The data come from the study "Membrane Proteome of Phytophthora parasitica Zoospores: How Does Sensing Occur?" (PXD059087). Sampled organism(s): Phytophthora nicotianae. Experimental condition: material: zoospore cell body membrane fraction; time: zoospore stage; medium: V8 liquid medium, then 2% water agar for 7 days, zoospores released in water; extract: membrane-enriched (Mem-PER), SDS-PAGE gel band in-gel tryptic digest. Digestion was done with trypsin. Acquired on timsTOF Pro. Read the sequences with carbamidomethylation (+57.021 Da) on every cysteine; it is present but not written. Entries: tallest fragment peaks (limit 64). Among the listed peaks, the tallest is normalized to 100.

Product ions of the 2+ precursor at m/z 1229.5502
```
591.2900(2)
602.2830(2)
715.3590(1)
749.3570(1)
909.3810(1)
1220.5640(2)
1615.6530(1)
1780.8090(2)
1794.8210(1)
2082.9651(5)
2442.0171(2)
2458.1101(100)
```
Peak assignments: y4 591.2900, y6 +GT 749.3570, y7 +C 909.3810, y13 1615.6530, b7 602.2830, b8 +I 715.3590, prec-H2O 2+ 1220.5640
Ranking:
1. SADGSAIIQSYNDNLCGTPW[Dioxidation]TR (0.35)